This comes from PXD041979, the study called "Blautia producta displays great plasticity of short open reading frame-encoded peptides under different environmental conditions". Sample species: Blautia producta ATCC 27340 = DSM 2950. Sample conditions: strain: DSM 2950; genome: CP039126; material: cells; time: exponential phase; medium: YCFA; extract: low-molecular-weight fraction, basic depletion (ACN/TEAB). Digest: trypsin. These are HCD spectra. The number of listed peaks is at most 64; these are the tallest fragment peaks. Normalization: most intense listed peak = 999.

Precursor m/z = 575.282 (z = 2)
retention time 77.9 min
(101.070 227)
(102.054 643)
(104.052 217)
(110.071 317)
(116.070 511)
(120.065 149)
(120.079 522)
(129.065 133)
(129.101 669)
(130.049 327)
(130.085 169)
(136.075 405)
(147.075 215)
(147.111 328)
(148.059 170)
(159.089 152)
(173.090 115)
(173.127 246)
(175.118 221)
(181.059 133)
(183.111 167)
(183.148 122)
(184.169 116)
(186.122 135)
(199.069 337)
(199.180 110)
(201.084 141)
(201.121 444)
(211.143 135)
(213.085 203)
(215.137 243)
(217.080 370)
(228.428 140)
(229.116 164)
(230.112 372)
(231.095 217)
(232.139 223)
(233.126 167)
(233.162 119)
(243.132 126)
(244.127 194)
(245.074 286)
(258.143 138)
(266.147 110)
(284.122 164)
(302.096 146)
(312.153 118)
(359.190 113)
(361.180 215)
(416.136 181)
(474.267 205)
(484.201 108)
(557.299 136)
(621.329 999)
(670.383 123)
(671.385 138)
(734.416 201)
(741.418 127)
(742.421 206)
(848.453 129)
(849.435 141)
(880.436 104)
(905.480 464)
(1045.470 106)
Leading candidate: DEGNIFLEGR (99%)
Monoisotopic mass: 1148.5462 Da
Intensity explained: 33%
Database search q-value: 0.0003
What each peak is:
| m/z | ion |
|---|---|
| 102.054 | E immonium |
| 120.079 | F immonium |
| 175.118 | y1 |
| 217.080 | a2 |
| 232.139 | y2 |
| 245.074 | b2 |
| 302.096 | b3 |
| 361.180 | y3 |
| 416.136 | b4 |
| 474.267 | y4 |
| 621.329 | y5 |
| 734.416 | y6 |
| 848.453 | y7 |
| 905.480 | y8 |